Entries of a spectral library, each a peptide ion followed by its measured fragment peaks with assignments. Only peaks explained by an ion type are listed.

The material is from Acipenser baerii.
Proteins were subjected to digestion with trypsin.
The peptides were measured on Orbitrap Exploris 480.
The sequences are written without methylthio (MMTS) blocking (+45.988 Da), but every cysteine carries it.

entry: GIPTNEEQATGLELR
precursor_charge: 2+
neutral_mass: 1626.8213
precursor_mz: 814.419
mz_array: [102.054, 143.118, 171.112, 175.119, 288.204, 295.142, 313.153, 417.249, 442.195, 688.398, 759.436, 887.494, 1016.539, 1127.578, 1145.582, 1259.621, 1360.669, 1457.724]
intensity_array: [2, 18, 17, 17, 11, 8, 10, 7, 16, 31, 38, 41, 44, 6, 27, 41, 29, 100]
label: ["imm. E", "a2", "b2", "y1", "y2", "int(PTN-18)", "int(PTN)", "y3", "int(PTNE)", "y6", "y7", "y8", "y9", "y10-18", "y10", "y11", "y12", "y13"]
Est. probability: 99%

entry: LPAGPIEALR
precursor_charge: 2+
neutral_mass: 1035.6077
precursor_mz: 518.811
mz_array: [141.103, 169.097, 183.149, 211.144, 226.118, 282.182, 339.202, 349.715, 359.240, 462.269, 488.281, 601.367, 698.421, 755.441, 826.478, 923.536]
intensity_array: [22, 18, 16, 13, 12, 2, 3, 7, 5, 58, 10, 7, 27, 89, 100, 25]
label: ["int(PA-28)", "int(PA)", "a2", "b2", "int(PAG)", "b3", "b4", "y6^2", "y3", "y9^2", "y4", "y5", "y6", "y7", "y8", "y9"]
Est. probability: 99%